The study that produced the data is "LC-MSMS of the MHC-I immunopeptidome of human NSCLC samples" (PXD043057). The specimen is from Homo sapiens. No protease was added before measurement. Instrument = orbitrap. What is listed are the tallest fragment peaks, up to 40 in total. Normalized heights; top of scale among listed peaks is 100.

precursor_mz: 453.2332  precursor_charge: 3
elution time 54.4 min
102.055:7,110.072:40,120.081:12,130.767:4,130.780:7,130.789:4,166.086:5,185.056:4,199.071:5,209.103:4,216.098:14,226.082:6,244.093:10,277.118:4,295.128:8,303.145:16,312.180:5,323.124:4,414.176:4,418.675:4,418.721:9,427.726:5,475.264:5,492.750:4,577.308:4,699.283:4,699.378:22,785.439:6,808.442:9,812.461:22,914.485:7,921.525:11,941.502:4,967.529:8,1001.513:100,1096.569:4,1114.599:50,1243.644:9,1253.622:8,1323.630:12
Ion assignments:
166.086	y1 +F
303.145	y2 +H
785.439	y6
914.485	y7 +E
1001.513	y8 +S
1114.599	y9 +I
1243.644	y10 +E
244.093	b2 +NE
414.176	y3-NH3
492.750	y8-NH3++
226.082	b2-H2O
216.098	a2
102.055	imm. E
110.072	imm. H
120.081	imm. F
Rank 1: NEISERVVQHF (99%)
PTMs: none; Elemental formula: C59H92N18O19; Precursor error: -0.6 ppm; Bond coverage: 7 of 10; From protein: Inositol 1,4,5-trisphosphate-gated calcium channel ITPR2 (ITPR2, Q14571); Residues: 1286-1296; Organism: Homo sapiens; Precursor neutral mass: 1356.678 Da